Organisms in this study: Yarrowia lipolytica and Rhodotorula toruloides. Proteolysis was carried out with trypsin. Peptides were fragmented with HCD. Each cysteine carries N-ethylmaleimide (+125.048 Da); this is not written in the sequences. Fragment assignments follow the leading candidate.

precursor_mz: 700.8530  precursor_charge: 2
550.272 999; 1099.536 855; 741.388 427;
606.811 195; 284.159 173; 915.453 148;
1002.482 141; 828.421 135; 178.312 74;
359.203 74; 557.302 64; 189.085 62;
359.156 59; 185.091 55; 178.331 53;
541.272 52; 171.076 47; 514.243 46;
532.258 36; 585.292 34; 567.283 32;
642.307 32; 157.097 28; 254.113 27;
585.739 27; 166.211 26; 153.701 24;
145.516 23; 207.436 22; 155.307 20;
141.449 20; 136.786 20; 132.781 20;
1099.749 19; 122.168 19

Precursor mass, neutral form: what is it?
1399.691 Da, the result of (m/z minus 1.00728) times 2.

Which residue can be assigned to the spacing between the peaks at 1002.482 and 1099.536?
A residue mass of 97.053, that of proline (P), matches the observed gap of 97.054.

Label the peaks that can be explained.
y3	359.20
y5	557.30
y7	741.39
y8	828.42
y9	915.45
y10	1002.48
y11	1099.54
y11++	550.27
y12++	606.81
b2	189.09
y11-H2O++	541.27
b2-H2O	171.08
b3-H2O	284.16
b7-H2O	642.31
PS-CO internal	157.10
PS internal	185.09
PSSS internal	359.16

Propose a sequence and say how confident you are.
STLPSSSPSPTPSR
ID confidence: very high